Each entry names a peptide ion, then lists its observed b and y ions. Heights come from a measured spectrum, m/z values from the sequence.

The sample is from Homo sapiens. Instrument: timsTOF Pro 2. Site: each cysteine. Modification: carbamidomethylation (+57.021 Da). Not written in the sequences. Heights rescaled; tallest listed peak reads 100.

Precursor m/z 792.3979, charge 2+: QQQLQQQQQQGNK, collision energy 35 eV
(257.124 46) b2
(261.156 29) y2
(318.177 11) y3
(385.183 34) b3
(446.236 22) y4
(498.267 37) b4
(574.294 30) y5
(626.326 43) b5
(702.353 30) y6
(754.384 23) b6
(830.411 32) y7
(882.443 100) b7
(958.470 58) y8
(1010.501 60) b8
(1086.529 23) y9
(1138.560 12) b9
(1199.613 18) y10
(1266.619 13) b10
(1327.671 20) y11

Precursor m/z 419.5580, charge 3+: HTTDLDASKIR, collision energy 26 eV
(239.114 23) b2
(288.203 14) y2
(342.153 49) b6^2
(416.298 32) y3
(455.188 79) b4
(503.330 22) y4
(509.780 60) y9^2
(560.304 53) y10^2
(568.273 56) b5
(574.367 100) y5
(683.299 25) b6
(689.394 82) y6
(754.337 60) b7
(802.478 30) y7
(841.369 47) b8
(917.505 12) y8

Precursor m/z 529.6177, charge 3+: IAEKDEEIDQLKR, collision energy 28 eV
(272.682 12) y4^2
(303.214 13) y2
(314.171 21) b3
(330.195 14) y5^2
(386.737 11) y6^2
(416.298 21) y3
(442.266 8) b4
(451.259 12) y7^2
(464.735 11) b8^2
(515.780 13) y8^2
(522.248 11) b9^2
(544.357 18) y4
(557.293 2) b5
(573.293 16) y9^2
(586.278 11) b10^2
(637.341 39) y10^2
(642.820 16) b11^2
(659.383 100) y5
(686.336 9) b6
(701.862 61) y11^2
(737.381 79) y12^2
(772.468 21) y6
(815.378 28) b7
(901.510 13) y7
(928.462 11) b8
(1030.553 8) y8
(1043.489 13) b9
(1145.580 11) y9
(1171.548 5) b10
(1273.675 5) y10
(1284.632 2) b11

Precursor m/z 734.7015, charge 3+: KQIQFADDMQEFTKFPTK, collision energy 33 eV
(257.161 49) b2
(345.213 96) y3
(370.245 26) b3
(434.750 69) y7^2
(473.735 64) b8^2
(492.282 26) y4
(498.303 54) b4
(499.271 47) y8^2
(539.255 65) b9^2
(563.301 46) y9^2
(603.285 72) b10^2
(620.377 49) y5
(628.821 54) y10^2
(645.372 46) b5
(667.806 46) b11^2
(686.334 67) y11^2
(716.409 46) b6
(721.424 64) y6
(741.340 40) b12^2
(743.848 88) y12^2
(791.864 100) b13^2
(831.436 50) b7
(852.901 64) y14^2
(855.911 69) b14^2
(868.493 35) y7
(916.930 58) y15^2
(929.446 41) b15^2
(946.463 81) b8
(973.472 93) y16^2
(997.535 40) y8
(1028.496 73) b17^2
(1037.501 69) y17^2
(1077.503 9) b9
(1125.594 32) y9
(1205.562 29) b10
(1334.604 29) b11
(1481.673 27) b12

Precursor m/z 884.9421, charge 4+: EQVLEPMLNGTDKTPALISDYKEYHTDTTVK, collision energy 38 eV
(258.108 69) b2
(357.177 53) b3
(470.261 45) b4
(664.351 25) y6
(793.870 57) y13^2
(964.473 35) y8
(990.999 100) y17^2
(1041.523 42) y18^2
(1384.674 32) y11

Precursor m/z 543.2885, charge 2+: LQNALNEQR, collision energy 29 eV
(242.150 9) b2
(303.178 7) y2
(356.193 10) b3
(427.230 5) b4
(432.220 12) y3
(540.314 6) b5
(546.263 20) y4
(654.357 4) b6
(659.347 30) y5
(730.384 21) y6
(783.400 6) b7
(844.427 100) y7
(911.458 5) b8
(972.486 8) y8

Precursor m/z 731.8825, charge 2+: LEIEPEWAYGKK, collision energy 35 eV
(243.134 47) b2
(332.229 43) y3
(356.218 27) b3
(485.261 84) b4
(495.293 58) y4
(566.330 19) y5
(582.313 17) b5
(752.409 25) y6
(881.452 17) y7
(897.435 7) b7
(978.504 100) y8
(1107.547 35) y9
(1131.536 19) b9
(1188.557 5) b10
(1220.631 27) y10
(1349.674 5) y11